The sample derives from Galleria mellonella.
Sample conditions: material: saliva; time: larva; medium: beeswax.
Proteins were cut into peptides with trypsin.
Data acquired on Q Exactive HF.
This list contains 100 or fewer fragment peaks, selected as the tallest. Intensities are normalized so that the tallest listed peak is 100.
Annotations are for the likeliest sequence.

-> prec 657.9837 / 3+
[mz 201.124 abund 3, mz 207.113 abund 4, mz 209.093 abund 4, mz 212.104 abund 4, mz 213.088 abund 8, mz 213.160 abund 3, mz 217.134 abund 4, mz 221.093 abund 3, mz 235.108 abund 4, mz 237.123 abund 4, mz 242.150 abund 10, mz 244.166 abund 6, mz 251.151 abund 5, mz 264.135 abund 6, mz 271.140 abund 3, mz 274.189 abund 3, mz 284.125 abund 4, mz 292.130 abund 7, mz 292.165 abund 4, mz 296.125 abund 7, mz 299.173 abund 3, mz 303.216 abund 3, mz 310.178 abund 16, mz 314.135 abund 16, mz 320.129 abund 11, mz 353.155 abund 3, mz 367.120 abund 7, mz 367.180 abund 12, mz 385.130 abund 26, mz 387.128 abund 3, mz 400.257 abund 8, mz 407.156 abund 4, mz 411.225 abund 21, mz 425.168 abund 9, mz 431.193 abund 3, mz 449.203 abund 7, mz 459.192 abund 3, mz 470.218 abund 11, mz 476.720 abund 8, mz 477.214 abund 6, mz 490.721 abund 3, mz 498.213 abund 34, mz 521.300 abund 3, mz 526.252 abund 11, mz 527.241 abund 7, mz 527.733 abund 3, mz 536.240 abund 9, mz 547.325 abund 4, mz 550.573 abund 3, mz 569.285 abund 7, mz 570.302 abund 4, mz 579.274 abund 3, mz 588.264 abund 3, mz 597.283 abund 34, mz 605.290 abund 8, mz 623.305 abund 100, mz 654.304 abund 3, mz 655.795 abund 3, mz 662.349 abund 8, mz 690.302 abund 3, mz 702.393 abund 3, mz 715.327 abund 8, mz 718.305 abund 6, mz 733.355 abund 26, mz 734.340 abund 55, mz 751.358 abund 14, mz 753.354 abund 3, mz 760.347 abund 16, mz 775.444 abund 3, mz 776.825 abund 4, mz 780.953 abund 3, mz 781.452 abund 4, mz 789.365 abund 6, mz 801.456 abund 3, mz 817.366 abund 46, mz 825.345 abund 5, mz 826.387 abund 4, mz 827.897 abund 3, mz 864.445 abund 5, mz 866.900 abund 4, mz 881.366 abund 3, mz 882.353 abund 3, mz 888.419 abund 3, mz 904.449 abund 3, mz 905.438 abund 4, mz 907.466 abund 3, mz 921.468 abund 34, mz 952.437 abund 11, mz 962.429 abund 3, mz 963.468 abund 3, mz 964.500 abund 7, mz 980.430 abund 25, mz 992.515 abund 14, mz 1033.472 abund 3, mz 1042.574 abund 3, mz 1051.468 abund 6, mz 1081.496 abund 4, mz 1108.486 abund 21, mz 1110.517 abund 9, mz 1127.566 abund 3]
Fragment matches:
mz,ion
623.305,y5
734.340,y6-NH3
817.366,b7
498.213,b4
597.283,b5
921.468,y8
385.130,b3
733.355,y6-H2O
980.430,b8
1108.486,b10
411.225,y3
760.347,b6
310.178,y2
314.135,int. PDT
751.358,y6
992.515,y9
367.180,y6-H2O++
470.218,a4
526.252,y4
952.437,a8
242.150,int. IQ
213.088,int. PD
715.327,b13-NH3++
605.290,y5-H2O
569.285,y10-H2O++
292.130,int. GYA
367.120,b3-H2O
296.125,int. PDT-H2O
1051.468,b9
864.445,y7
251.151,int. HL
207.113,int. YA-CO
235.108,int. YA
292.165,y2-H2O
490.721,b8++
221.093,int. YG
904.449,y8-NH3
299.173,int. GIQ
213.160,int. LV
962.429,b8-H2O
579.274,b5-H2O
Top candidate: C[Carbamidomethyl]SHLVYGYAGIQPDTYK
Probability: 99%
Molecular formula: C89H130N22O27S; Precursor mass error: +4.9 ppm; Cleavages seen: 13 of 16; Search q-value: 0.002; Neutral mass: 1970.929 Da; Termini: one end was not made by the enzyme